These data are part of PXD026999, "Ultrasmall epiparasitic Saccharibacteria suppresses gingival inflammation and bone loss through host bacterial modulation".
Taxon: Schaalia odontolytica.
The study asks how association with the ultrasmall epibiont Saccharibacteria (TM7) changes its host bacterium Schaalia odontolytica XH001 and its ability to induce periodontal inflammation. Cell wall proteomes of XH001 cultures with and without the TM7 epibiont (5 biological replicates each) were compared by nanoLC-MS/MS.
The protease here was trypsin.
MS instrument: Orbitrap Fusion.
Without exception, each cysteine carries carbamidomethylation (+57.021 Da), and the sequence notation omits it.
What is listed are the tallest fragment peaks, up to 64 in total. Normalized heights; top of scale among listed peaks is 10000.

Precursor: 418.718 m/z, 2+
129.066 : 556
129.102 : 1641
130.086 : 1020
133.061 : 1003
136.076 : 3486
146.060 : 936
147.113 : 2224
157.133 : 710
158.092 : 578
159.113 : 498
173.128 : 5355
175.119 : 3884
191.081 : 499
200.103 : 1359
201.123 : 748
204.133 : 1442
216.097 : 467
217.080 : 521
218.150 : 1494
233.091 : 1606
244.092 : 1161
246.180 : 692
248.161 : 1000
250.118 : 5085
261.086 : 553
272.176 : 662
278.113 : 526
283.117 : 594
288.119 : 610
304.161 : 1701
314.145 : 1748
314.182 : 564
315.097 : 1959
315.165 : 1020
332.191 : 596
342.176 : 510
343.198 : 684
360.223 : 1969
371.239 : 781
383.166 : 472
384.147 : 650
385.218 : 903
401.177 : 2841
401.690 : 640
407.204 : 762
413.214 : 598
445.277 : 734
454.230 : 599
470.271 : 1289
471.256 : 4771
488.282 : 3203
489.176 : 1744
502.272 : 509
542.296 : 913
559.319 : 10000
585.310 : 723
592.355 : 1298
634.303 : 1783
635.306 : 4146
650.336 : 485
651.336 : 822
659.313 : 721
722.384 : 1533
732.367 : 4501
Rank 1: NYAQNVK (almost certain, 99%)
Calculated mass: 835.4188 Da | Matched intensity: 43% | Bonds covered: 6 of 6 | Protein's organism: Schaalia odontolytica | Neutral mass: 835.421 Da
Peak identities: 147.11 is y1; 246.18 is y2; 360.22 is y3; 488.28 is y4; 559.32 is y5; 722.38 is y6; 278.11 is b2; 129.10 is y1-H2O; 130.09 is y1-NH3; 343.20 is y3-NH3; 470.27 is y4-H2O; 471.26 is y4-NH3; 542.30 is y5-NH3; 261.09 is b2-NH3; 250.12 is a2; 314.15 is int(AQN); 342.18 is int(QNV); 413.21 is int(AQNV); 136.08 is imm. Y